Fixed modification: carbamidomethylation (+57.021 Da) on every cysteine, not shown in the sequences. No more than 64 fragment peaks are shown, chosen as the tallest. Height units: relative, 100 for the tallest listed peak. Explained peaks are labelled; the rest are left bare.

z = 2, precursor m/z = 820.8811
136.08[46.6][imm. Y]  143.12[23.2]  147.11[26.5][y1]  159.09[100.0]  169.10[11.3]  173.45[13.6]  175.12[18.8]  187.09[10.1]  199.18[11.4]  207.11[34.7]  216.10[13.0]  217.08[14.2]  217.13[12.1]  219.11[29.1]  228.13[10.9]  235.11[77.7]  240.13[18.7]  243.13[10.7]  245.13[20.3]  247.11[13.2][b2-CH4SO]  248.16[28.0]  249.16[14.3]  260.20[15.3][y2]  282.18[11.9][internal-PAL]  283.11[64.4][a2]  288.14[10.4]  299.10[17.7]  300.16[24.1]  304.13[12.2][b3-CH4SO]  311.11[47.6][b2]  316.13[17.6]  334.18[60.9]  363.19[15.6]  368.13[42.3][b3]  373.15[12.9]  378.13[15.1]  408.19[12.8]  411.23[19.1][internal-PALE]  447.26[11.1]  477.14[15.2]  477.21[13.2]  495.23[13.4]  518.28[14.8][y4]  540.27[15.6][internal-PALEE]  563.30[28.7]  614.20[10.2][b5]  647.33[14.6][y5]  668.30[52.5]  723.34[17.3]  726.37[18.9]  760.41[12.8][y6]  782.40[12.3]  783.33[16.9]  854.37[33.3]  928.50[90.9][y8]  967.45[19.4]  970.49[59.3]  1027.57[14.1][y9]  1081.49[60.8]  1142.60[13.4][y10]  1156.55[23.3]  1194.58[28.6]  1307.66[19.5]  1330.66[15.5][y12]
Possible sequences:
  M[+15.9949]YGMDVPALEEELK 0.99
Elemental formula: C71H113N15O25S2 | Monoisotopic mass: 1639.7473 Da | Mass error: +0.2 ppm | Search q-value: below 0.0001 | From protein: Trigger factor (tig, Q8R5Z2) | Location: 386-399
Another precursor seems to contribute: AYVLINLADSYNER (2+, m/z 820.92): y1 (175.12) | b2 (235.11) | b3 (334.18) | b4 (447.26) | y5 (668.30) | y6 (783.33) | y7 (854.37) | y8 (967.45) | y9 (1081.49) | y10 (1194.58) | y11 (1307.66)

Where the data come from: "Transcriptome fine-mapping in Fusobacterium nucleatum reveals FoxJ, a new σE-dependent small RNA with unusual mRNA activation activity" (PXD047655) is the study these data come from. This one is from Fusobacterium nucleatum subsp. nucleatum ATCC 23726. Experimental condition: strain: ATCC 23726; material: cells; genome: NZ_CP028109.1. Digestion was done with trypsin. The measurements used Orbitrap Fusion as the mass spectrometer and HCD for fragmentation.